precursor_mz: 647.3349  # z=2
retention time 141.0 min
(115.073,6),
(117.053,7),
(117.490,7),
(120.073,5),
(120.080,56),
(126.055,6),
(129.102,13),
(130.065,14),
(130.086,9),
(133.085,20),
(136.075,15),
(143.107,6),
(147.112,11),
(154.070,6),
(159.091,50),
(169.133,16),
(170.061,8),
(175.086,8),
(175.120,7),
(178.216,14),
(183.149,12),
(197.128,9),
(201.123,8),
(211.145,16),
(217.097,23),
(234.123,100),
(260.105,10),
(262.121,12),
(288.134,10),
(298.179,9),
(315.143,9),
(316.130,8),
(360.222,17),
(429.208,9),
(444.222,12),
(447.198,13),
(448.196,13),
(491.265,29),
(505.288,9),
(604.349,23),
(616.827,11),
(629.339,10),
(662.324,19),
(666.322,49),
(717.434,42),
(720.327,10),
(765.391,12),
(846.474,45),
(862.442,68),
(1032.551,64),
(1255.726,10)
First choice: NFWELLMNVK
Estimated probability: 0.99
PTMs: none
Calculated monoisotopic mass: 1292.6587 Da
Error: -2.7 ppm
Intensity explained: 51%
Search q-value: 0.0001
Source protein: Integral membrane protein 2C (ITM2C, Q9NQX7)
Residues: 178-187
Species: Homo sapiens
Neutral mass: 1292.655 Da
Ion assignments:
(115.073,6) = unknown,
(117.053,7) = unknown,
(117.490,7) = unknown,
(120.073,5) = unknown,
(120.080,56) = F immonium,
(126.055,6) = unknown,
(129.102,13) = y1-H2O,
(130.065,14) = unknown,
(130.086,9) = y1-NH3,
(133.085,20) = unknown,
(136.075,15) = unknown,
(143.107,6) = unknown,
(147.112,11) = y1,
(154.070,6) = unknown,
(159.091,50) = W immonium,
(169.133,16) = unknown,
(170.061,8) = unknown,
(175.086,8) = unknown,
(175.120,7) = unknown,
(178.216,14) = unknown,
(183.149,12) = unknown,
(197.128,9) = unknown,
(201.123,8) = unknown,
(211.145,16) = unknown,
(217.097,23) = unknown,
(234.123,100) = a2,
(260.105,10) = unknown,
(262.121,12) = b2,
(288.134,10) = int. WE-CO,
(298.179,9) = unknown,
(315.143,9) = unknown,
(316.130,8) = int. WE,
(360.222,17) = y3,
(429.208,9) = unknown,
(444.222,12) = unknown,
(447.198,13) = unknown,
(448.196,13) = b3,
(491.265,29) = y4,
(505.288,9) = unknown,
(604.349,23) = y5,
(616.827,11) = unknown,
(629.339,10) = unknown,
(662.324,19) = unknown,
(666.322,49) = unknown,
(717.434,42) = y6,
(720.327,10) = unknown,
(765.391,12) = unknown,
(846.474,45) = y7,
(862.442,68) = unknown,
(1032.551,64) = y8,
(1255.726,10) = unknown

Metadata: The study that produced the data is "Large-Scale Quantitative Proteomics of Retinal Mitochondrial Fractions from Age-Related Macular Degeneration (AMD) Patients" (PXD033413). The biological material was derived from Homo sapiens. Experimental condition: material: retinal pigment epithelium, organelle-enriched fraction; clinical group: early AMD (Minnesota Grading System stage 2). The sample was digested using trypsin. The mass spectrometer used for acquisition was Orbitrap Fusion Lumos.